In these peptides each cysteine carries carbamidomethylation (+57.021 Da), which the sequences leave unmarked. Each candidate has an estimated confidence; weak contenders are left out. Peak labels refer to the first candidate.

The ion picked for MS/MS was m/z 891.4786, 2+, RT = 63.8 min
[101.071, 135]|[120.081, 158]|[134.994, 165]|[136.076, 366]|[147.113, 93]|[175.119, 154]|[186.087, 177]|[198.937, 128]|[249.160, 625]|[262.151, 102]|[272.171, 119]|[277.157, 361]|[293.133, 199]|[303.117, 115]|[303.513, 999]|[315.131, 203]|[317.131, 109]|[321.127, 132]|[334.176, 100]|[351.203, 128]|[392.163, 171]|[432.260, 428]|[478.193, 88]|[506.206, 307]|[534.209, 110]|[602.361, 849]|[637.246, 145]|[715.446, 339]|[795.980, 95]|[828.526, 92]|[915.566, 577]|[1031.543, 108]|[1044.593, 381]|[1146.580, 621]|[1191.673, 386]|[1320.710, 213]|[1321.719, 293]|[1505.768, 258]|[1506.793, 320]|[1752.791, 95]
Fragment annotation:
175.119: y1+
262.151: y2+
432.260: y4+
602.361: y6+
715.446: y7+
828.526: y8+
915.566: y9+
1044.593: y10+
1191.673: y11+
1320.710: y12+
1505.768: y14+
277.157: b2+
334.176: b3+
249.160: a2+
186.087: GQ internal
315.131: GQE internal
478.193: YGQE internal
101.071: imm Q
120.081: imm F
136.076: imm Y
1321.719: y12+ 13C
Matches:
#1 LYGQEFESLIGLGLSR - 99%
Modifications: none
Bonds covered: 12 of 15
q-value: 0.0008
Protein: DUF2634 domain-containing protein (KB449_26415, A0ABT6TNT5)
Position in protein: 77-92

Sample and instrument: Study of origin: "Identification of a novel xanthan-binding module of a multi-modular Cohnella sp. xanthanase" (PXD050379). The biological source of the sample is Cohnella sp. Culture supernatants in LDS buffer, short NuPAGE run, in-gel trypsin digestion; nanoLC C18 110 min gradient on Q Exactive HF-X, positive DDA HCD; MaxQuant LFQ. Recorded for this sample: strain: 56 VKM B-36720; genome: JAZDQE000000000; material: culture supernatant (secretome); extract: in-gel tryptic digest. Peptides were generated by digestion with trypsin. The fragments were produced by HCD.